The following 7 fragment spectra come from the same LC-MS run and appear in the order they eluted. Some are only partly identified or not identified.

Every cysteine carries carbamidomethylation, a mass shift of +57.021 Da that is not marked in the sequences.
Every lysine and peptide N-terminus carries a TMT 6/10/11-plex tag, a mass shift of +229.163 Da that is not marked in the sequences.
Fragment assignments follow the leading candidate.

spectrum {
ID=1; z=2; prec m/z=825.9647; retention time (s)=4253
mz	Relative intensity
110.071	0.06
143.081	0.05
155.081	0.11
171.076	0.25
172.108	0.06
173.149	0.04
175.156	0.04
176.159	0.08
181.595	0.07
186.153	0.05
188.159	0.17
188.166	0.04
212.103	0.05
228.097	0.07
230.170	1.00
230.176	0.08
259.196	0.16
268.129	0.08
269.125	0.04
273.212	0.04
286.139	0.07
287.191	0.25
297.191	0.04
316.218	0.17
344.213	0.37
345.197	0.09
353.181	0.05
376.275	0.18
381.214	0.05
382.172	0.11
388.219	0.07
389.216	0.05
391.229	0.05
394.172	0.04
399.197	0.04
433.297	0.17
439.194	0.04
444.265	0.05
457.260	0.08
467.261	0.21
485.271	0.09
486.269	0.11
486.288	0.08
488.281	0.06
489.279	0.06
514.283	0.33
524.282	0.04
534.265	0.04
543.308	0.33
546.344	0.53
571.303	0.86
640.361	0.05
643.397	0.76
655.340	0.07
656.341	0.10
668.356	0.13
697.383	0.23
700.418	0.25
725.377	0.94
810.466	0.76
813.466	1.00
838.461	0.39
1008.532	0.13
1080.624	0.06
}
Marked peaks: y(1) +K (376.275), y(2) +G (433.297), y(3) +P(+15.99) (546.344), y(4) +P (643.397), y(5) +G (700.418), y(6) +P(+15.99) (813.466), y(9) +PGL (1080.624), b(1) +G (287.191), b(2) +G (344.213), b(3) +P(+15.99) (457.260), b(4) +G (514.283), b(5) +G (571.303), b(6) +P (668.356), b(7) +G (725.377), b(8) +L (838.461), b(10) +P(+15.99)G (1008.532), a(1) (259.196), a(2) (316.218), a(4) (486.288), a(5) (543.308), a(6) (640.361), a(7) (697.383), a(8) (810.466), internal GP(+15.99)-CO (143.081), internal GP (155.081), internal GP(+15.99) (171.076), internal GGP (212.103), internal GP(+15.99)G (228.097), internal P(+15.99)GP (268.129), internal GGPG (269.125), internal PGLP(+15.99) (381.214), internal P(+15.99)GGPG (382.172), whole tag (230.170)
Proposed sequence: GGP(+15.99)GGPGLP(+15.99)GPP(+15.99)GK, medium, 75%

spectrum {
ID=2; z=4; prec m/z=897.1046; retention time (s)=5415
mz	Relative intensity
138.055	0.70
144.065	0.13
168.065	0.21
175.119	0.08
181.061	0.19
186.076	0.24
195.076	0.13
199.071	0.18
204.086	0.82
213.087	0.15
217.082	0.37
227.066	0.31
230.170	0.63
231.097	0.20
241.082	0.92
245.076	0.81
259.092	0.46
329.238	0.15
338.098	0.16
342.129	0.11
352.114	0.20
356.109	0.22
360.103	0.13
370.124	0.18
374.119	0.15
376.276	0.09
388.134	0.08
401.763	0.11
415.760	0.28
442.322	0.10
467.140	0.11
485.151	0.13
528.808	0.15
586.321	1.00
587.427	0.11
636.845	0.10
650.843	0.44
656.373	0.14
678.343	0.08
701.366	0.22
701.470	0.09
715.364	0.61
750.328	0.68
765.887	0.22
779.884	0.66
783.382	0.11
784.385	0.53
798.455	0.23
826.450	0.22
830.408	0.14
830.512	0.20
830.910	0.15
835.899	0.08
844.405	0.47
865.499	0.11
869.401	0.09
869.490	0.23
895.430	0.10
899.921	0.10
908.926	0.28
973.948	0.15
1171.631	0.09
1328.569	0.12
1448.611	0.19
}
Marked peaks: b(1) +K (587.427), b(2) +N (701.470), b(3) +E (830.512), b(3)++ (415.760), b(5)++ +PE (528.808), b(6) +D (1171.631), b(6)++ (586.321), b(7)++ +E (650.843), b(8)++ +E (715.364), b(9)++ +E (779.884), b(10)++ +E (844.405), b(11)++ +E (908.926), y(2)-H2O (245.076), y(3)-H2O (360.103), b(10)-NH3++ (835.899), b(11)-H2O++ (899.921), internal PED (342.129), internal EDE-H2O (356.109), internal EEE-H2O (370.124), internal EDE (374.119), internal EEE (388.134), whole tag (230.170)
Proposed sequence: KNEPEDEEEEEEEEEDEDEEEEDED, fairly high, 90%
Calculated mass: 3584.3859 Da
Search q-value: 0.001

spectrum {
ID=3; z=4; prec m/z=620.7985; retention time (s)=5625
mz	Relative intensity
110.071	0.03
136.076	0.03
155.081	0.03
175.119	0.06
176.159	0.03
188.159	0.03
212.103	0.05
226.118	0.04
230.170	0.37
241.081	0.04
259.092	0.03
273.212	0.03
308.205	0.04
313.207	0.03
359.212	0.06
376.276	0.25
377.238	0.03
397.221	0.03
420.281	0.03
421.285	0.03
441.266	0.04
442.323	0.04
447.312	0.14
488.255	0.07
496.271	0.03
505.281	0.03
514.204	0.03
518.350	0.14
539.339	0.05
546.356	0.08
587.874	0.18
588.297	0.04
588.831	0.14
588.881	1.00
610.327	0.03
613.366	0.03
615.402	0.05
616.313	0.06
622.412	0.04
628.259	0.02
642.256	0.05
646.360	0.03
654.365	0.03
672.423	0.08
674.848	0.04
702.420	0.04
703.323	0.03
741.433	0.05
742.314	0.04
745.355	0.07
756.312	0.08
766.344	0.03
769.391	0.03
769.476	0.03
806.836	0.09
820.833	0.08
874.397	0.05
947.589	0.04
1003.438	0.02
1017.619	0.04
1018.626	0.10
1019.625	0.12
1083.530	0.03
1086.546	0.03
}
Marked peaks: y(1) +K (376.276), y(2) +A (447.312), y(3) +A (518.350), y(4) +P (615.402), y(4)++ (308.205), y(5) +G (672.423), y(6) +P (769.476), y(8)++ +E(+21.98)A (496.271), y(10)++ +VE (610.327), y(11)++ +E (674.848), b(1) +E (359.212), b(2) +E (488.255), b(3) +Q (616.313), b(4) +E (745.355), b(5) +E (874.397), b(6) +E (1003.438), internal APG (226.118), whole tag (230.170)
Proposed sequence: EEQEEEEEVEEAPGPAAK with a sodium ion in place of a proton (+21.982 Da); the site is not settled, fairly high, 90%

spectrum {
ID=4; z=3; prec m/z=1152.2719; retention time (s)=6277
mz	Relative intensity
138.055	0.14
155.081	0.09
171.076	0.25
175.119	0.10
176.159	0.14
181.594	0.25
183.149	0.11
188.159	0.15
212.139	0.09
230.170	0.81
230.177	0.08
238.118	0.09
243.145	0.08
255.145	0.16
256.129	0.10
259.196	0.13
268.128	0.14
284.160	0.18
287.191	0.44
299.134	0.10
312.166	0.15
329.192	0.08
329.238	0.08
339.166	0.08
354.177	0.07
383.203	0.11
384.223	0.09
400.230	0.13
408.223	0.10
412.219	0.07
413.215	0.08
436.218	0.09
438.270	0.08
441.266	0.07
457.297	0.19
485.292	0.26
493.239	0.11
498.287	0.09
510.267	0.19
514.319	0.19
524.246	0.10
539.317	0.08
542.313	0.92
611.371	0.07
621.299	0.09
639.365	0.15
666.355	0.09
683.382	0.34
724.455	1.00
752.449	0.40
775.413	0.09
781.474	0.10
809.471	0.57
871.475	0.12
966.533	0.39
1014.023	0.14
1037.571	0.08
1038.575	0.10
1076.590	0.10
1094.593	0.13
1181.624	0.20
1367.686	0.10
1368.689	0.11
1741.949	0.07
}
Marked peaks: y(1) +R (175.119), y(3) +GP (329.192), y(4) +A (400.230), y(7) +P(+15.99)GI (683.382), y(10) +P(+15.99)GL (966.533), y(11) +A (1037.571), y(12) +G (1094.593), y(13) +S (1181.624), y(15) +GE (1367.686), b(1) +G (287.191), b(3) +PT (485.292), b(4) +G (542.313), b(5) +P (639.365), b(6) +I (752.449), b(7) +G (809.471), b(10) +PP(+15.99)G (1076.590), y(2)-NH3 (255.145), y(3)-NH3 (312.166), y(4)-NH3 (383.203), y(7)-NH3 (666.355), a(1) (259.196), a(3) (457.297), a(4) (514.319), a(5) (611.371), a(6) (724.455), a(7) (781.474), internal GP (155.081), internal P(+15.99)G (171.076), internal PTG-H2O (238.118), internal PTG (256.129), internal GPP(+15.99) (268.128), internal P(+15.99)GL (284.160), internal GQP(+15.99) (299.134), internal P(+15.99)GIAG (412.219), whole tag (230.170), y(11) iso1 (1038.575), y(15) iso1 (1368.689)
Proposed sequence: GPTGPIGPP(+15.99)GP(+15.99)AGQP(+15.99)GDKGESGAP(+15.99)GLP(+15.99)GIAGPR, medium, 65%

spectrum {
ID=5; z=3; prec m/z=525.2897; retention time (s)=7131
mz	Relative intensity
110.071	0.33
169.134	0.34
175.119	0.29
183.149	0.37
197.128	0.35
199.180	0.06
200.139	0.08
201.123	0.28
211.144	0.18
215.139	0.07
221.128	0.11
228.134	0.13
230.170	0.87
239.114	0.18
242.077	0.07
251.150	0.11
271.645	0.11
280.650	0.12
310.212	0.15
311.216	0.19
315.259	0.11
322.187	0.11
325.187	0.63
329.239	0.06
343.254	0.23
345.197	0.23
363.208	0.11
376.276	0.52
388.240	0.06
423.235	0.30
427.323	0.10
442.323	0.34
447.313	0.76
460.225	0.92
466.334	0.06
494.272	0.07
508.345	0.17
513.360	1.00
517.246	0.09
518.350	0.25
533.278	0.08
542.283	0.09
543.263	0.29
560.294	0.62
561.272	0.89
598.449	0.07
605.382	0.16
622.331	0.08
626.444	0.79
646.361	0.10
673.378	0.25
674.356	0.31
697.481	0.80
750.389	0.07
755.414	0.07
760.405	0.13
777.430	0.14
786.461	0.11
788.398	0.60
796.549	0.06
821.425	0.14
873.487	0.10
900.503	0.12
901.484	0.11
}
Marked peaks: y(1) +R (175.119), y(2) +F (322.187), y(3) +T (423.235), y(4) +H (560.294), y(4)++ (280.650), y(5) +I (673.378), y(6) +L (786.461), y(7) +N (900.503), b(1) +D (345.197), b(2) +N(+0.98) (460.225), b(3) +T (561.272), b(4) +I (674.356), b(5) +N (788.398), b(6) +L (901.484), y(4)-H2O (542.283), y(4)-H2O++ (271.645), b(3)-H2O (543.263), a(3) (533.278), a(4) (646.361), a(5) (760.405), a(6) (873.487), Imm-H (110.071), whole tag (230.170)
Proposed sequence: DN(+0.98)TINLIHTFR, high, 99%
Calculated mass: 1572.8463 Da
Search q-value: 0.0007

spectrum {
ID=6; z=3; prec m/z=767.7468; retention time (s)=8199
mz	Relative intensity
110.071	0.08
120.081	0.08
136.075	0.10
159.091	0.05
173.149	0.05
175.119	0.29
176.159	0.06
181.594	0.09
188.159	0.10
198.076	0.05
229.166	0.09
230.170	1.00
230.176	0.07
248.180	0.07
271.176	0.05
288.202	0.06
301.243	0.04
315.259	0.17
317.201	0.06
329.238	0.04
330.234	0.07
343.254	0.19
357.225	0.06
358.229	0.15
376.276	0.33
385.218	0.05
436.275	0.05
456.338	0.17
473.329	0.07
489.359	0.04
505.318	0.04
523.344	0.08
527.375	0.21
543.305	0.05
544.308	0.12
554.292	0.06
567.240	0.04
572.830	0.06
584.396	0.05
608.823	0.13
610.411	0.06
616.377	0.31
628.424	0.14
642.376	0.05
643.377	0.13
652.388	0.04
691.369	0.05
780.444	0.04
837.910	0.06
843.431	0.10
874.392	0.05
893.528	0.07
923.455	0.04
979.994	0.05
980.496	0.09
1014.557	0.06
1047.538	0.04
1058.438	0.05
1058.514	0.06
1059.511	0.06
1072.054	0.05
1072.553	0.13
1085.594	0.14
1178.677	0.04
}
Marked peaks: y(1) +R (175.119), y(2) +I (288.202), y(5) +ITN (616.377), y(9) (1014.557), y(10) +A (1085.594), y(10)++ (543.305), y(17)++ (923.455), y(18)++ +L (979.994), b(1) +I (343.254), b(2) +L (456.338), b(3) +A (527.375), b(4) +T (628.424), y(2)-NH3 (271.176), y(3)-NH3 (385.218), b(4)-H2O (610.411), a(1) (315.259), whole tag (230.170), y(18)++ iso1 (980.496)
Proposed sequence: ILATPPQEDAPSVDITNIR plus a sodium ion in place of a proton (+21.982 Da), site not determined, fairly high, 90%

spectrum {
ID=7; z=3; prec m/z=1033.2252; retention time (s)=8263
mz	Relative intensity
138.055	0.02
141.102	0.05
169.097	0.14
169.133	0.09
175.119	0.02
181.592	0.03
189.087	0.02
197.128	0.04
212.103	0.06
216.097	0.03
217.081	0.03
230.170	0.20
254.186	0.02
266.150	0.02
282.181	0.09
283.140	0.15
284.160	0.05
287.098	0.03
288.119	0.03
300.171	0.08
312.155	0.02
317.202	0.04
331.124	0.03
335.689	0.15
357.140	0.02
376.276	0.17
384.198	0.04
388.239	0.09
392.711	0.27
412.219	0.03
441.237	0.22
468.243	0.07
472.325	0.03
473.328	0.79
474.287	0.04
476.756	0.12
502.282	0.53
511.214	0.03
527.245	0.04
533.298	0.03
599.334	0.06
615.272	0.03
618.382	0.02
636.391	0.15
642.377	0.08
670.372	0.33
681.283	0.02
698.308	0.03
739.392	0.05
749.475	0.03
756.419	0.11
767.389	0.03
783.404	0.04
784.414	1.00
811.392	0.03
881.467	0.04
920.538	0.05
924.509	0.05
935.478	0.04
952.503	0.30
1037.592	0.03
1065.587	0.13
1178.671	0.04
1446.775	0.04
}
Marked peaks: y(1) +K (376.276), y(2) +P (473.328), y(3) +Y (636.391), y(4) +L (749.475), y(6) +GN (920.538), y(11) (1446.775), b(1) +S (317.202), b(2) +A (388.239), b(3) +N (502.282), b(4) +P (599.334), b(5) +A (670.372), b(6) +N (784.414), b(7) +P (881.467), b(8) +A (952.503), b(9) +I (1065.587), b(10) +L (1178.671), y(3)-H2O (618.382), b(6)-NH3 (767.389), b(8)-NH3 (935.478), a(3) (474.287), a(5) (642.377), a(6) (756.419), a(8) (924.509), a(9) (1037.592), internal PA-CO (141.102), internal PA (169.097), internal VP-CO (169.133), internal SE-CO (189.087), internal VP (197.128), internal NP (212.103), internal SQ (216.097), internal SE (217.081), internal SVP-H2O (266.150), internal PAI (282.181), internal ANP (283.140), internal SVP (284.160), internal DGN (287.098), internal SEA (288.119), internal SQD (331.124), internal PVSQ (412.219), internal PVSQD (527.245), whole tag (230.170)
Proposed sequence: SANPANPAILSEASVPVSQDGNLYPK, high, 99%
Calculated mass: 3096.6497 Da
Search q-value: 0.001

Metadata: Species: Sus scrofa domesticus. Conditions of this sample: material: lung tissue; tmt mix: control and hydrogen sulfide inhalation lung samples; fraction: fraction 4. Proteolytic enzyme: trypsin. Data were collected with HCD fragmentation on Orbitrap Fusion Lumos.